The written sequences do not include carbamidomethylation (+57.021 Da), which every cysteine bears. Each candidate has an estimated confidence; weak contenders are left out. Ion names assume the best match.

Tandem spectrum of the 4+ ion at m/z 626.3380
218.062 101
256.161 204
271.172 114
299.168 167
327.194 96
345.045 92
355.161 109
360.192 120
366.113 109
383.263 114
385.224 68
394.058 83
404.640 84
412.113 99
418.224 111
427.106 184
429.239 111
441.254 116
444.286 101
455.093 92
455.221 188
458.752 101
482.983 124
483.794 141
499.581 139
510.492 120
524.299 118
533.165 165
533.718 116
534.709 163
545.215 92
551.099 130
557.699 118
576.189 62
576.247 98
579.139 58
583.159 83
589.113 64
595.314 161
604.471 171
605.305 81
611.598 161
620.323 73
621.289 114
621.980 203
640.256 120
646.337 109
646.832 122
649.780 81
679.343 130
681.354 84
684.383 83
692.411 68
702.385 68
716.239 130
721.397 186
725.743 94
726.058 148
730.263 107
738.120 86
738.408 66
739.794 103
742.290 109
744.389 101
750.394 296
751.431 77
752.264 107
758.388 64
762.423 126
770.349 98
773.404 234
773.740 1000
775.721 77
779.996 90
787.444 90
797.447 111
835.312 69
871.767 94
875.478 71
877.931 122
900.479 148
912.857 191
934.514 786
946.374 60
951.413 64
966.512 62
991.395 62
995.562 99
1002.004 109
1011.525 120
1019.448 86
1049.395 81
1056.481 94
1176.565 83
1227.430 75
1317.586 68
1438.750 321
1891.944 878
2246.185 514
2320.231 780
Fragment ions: y5 = 679.343, y6++ = 418.224, y7 = 934.514, y10++ = 646.337, y11 = 1438.750, y15 = 1891.944, y18+++ = 726.058, y20+++ = 773.404, b3 = 256.161, y7-H2O++ = 458.752, y16-NH3++ = 1002.004, b11-NH3++ = 524.299
Candidate: ALAAGVKPENIFIEDVREEFVR (0.90)
PTMs: none; Intensity explained: 22%; From protein: Argininosuccinate synthase (argG, B8GXL9); Measured neutral mass: 2501.323 Da; Stretches of unproven order: A1-L2, G5-K7, P8-I11, I13-D15, E18-R22

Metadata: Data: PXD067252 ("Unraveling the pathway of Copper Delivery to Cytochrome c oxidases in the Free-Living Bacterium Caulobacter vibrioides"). Species of origin: Caulobacter vibrioides NA1000. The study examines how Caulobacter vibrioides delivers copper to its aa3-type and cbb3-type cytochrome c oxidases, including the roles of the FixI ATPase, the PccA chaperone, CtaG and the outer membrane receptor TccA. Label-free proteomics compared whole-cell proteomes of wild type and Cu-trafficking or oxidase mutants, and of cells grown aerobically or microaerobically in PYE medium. Digest: trypsin. Instrument of acquisition: timsTOF Pro.